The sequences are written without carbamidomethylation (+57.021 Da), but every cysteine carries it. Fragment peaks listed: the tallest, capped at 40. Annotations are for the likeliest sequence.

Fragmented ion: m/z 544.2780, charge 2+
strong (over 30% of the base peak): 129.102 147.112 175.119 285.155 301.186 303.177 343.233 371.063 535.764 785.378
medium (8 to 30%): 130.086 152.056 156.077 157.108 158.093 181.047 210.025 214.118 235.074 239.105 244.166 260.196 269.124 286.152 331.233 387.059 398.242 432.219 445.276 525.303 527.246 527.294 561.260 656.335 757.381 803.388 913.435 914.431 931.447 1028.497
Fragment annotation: 175.119 [y(1)] | 303.177 [y(2)] | 432.219 [y(3)] | 561.260 [y(4)] | 803.388 [y(6)] | 931.447 [y(7)] | 527.294 [b(4)] | 656.335 [b(5)] | 785.378 [b(6)] | 913.435 [b(7)] | 157.108 [y(1)-H2O] | 158.093 [y(1)-NH3] | 286.152 [y(2)-NH3] | 757.381 [a(6)] | 535.764 [prec-NH3^2] | 914.431 [b(7)+i]
Candidates, best first:
- RQLEEEQR: near certain
PTMs: none
Chemical formula: C43H74N16O17
Precursor error: -0.3 ppm
Intensity explained: 47%
Backbone bonds with an ion: 6 of 7
Neutral mass: 1086.541 Da

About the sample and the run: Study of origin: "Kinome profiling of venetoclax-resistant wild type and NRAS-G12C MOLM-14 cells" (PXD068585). This sample is of Homo sapiens origin. Peptides were produced with trypsin as the protease. Spectra were recorded on Q Exactive HF using HCD fragmentation.